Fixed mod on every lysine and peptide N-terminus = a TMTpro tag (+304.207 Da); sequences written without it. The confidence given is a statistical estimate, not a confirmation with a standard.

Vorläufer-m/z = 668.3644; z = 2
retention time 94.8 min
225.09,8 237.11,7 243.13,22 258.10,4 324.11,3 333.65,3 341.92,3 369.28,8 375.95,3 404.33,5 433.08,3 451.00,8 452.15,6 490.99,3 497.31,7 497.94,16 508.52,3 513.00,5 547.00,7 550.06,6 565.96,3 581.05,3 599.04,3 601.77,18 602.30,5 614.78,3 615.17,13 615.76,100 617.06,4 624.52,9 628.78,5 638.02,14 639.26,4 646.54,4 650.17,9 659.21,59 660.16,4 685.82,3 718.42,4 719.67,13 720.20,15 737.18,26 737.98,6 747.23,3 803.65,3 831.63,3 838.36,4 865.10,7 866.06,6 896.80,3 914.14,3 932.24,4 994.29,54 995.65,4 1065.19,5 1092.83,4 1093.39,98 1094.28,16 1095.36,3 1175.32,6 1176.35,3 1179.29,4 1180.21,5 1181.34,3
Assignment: VSFVQEVHS
ID confidence: 99%
Other possibilities: none
PTMs: only the fixed ones
Molecular formula: C54[13C]7H95N13[15N]2O18
Precursor error: -0.9 ppm
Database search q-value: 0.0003
Stretches of unproven order: Q5-E6
Interpreted peaks: 615.76 is b8 2+, 1093.39 is b7, 659.21 is prec-H2O 2+, 994.29 is b6, 737.18 is b4, 243.13 is y2, 1094.28 is b7 13C, 638.02 is b3, 932.24 is y8, 375.95 is a1, 599.04 is y5, 914.14 is y8-H2O, 341.92 is y3, 581.05 is y5-H2O, 490.99 is b2

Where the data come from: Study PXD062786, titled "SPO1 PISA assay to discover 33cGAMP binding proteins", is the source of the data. In terms of species, the sample is from Bacillus phage SPO1. Sample details: material: phage-infected cell lysate; extract: soluble protein after heat treatment (PISA); multiplexed conditions: buffer control, 3′3′-cGAMP 200 µM, 3′3′-cGG 200 µM; heat gradient 48–58 °C. Proteins were digested with trypsin. Tandem mass spectra were obtained on Orbitrap Eclipse by means of CID fragmentation. MS2 resolution: low (0.5 m/z tolerance).